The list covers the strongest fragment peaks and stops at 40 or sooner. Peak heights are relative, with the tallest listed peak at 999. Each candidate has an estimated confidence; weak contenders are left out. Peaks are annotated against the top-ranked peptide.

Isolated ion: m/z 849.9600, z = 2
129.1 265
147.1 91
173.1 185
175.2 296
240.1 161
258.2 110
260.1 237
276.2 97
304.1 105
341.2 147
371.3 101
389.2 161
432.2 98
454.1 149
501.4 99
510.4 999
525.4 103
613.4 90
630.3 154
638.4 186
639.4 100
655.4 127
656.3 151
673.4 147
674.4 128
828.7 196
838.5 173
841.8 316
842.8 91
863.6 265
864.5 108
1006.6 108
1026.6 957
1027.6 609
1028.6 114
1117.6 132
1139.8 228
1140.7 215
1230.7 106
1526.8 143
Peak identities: 1026.6 is y_9, 1027.6 is y_9 isotope, 841.8 is precursor-17^2, 129.1 is y_1-18, 1139.8 is y_10, 173.1 is b_1, 389.2 is y_3, 630.3 is y_5, 656.3 is b_5-17, 673.4 is b_5, 1526.8 is y_13, 655.4 is b_5-18, 258.2 is y_2-18, 304.1 is b_2, 371.3 is y_3-18, 432.2 is b_3, 276.2 is y_2, 147.1 is y_1, 613.4 is y_5-17
Peptide: [+43.0058]-EMQKLPEAVQLIEK
Assignment confidence: strong
Not ruled out: n/a
Modified residues: carbamylation on the N-terminus | Molecular formula: C74H127N19O24S | Mass error: +1.9 ppm | Protein match: Gamma-soluble NSF attachment protein (Napg, Q9CWZ7) | Protein positions: 87-100 | Neutral mass: 1697.905 Da | Order not shown by the fragments: P6-V9, Q10-L11

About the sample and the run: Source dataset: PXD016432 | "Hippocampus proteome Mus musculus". The sample was obtained from Mus musculus. Digested with trypsin. MS/MS on Orbitrap Fusion ETD, fragmentation by HCD. Expect fragment mass errors of up to 0.5 m/z.